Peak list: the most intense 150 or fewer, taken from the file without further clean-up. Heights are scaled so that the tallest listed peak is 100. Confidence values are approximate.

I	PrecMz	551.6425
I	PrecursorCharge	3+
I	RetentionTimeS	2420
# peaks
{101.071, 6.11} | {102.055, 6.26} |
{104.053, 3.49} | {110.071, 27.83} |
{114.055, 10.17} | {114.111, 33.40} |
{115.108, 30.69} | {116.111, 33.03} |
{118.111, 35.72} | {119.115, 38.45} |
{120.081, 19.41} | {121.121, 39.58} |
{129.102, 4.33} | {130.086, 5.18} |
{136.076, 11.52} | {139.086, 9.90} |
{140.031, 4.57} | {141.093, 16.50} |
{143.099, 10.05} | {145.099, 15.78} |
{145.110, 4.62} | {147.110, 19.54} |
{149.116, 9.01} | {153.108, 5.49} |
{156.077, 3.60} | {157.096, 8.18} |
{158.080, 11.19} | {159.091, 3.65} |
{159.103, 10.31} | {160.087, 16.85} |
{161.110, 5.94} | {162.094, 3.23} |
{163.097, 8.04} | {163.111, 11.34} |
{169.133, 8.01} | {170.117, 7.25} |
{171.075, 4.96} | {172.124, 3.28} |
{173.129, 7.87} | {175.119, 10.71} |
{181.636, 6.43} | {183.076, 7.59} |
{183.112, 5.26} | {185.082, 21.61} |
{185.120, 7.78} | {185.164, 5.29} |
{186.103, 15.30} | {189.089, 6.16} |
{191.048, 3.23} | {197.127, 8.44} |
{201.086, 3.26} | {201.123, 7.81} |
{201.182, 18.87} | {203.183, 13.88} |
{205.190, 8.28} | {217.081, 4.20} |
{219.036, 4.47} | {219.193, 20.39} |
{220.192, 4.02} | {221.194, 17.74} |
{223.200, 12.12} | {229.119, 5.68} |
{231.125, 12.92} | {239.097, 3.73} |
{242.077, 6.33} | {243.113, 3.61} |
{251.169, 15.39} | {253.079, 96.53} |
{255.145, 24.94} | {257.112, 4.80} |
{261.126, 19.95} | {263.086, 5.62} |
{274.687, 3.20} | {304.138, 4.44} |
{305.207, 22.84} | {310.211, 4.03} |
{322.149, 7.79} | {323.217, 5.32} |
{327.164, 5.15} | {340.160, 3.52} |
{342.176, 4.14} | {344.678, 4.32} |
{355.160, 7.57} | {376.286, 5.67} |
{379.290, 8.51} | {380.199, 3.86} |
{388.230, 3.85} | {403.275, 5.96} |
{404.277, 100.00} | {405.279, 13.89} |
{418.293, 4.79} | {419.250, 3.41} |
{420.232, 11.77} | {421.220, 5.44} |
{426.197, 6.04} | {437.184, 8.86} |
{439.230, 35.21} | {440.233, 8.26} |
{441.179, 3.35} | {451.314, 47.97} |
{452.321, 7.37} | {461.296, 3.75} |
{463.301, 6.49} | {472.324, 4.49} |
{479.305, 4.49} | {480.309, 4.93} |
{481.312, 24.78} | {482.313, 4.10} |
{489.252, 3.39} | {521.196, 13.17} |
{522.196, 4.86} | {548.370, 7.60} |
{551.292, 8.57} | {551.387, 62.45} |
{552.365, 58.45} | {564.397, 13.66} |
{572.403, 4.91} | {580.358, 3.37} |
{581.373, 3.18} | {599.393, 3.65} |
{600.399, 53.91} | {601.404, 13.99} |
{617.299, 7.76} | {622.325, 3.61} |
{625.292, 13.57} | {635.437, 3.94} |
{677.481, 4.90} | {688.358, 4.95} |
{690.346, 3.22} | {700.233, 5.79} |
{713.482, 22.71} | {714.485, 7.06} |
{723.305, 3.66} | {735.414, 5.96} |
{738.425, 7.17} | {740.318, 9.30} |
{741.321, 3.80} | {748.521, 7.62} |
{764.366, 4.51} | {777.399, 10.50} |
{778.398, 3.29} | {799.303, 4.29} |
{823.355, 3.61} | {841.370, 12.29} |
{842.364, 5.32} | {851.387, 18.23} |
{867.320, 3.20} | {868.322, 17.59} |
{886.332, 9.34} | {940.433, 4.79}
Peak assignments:
255.15  y(2)+
342.18  y(3)+
439.23  y(4)+
625.29  y(6)+
740.32  y(7)+
841.37  y(8)+
940.43  y(9)+
404.28  b(1)+
600.40  b(3)+
713.48  b(4)+
421.22  y(4)-H2O+
823.36  y(8)-H2O+
376.29  a(1)+
572.40  a(3)+
304.14  int(PSH-H2O)
310.21  int(PVI)
322.15  int(PSH)
102.06  E immonium
110.07  H immonium
114.11  reporter ion
115.11  reporter ion
116.11  reporter ion
118.11  reporter ion
119.12  reporter ion
121.12  reporter ion
405.28  b(1)+ isotope
440.23  y(4)+ isotope
601.40  b(3)+ isotope
714.49  b(4)+ isotope
741.32  y(7)+ isotope
Candidates, best first:
* (itraq8)-VPVIVTDGEPSHV (very strong)
Mass error: -1.9 ppm
Explained intensity: 34%
Bond coverage: 9 of 12
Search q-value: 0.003
Precursor neutral mass: 1651.906 Da
Peptide ends: one end was not made by the enzyme

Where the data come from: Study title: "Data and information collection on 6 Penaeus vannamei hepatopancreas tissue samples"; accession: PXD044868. The sample is from Penaeus vannamei. Experimental condition: material: hepatopancreas; treatment: white spot syndrome virus infection; time: 12 h post infection. Enzyme used for proteolysis: trypsin. Tandem mass spectra were obtained on Q Exactive HF.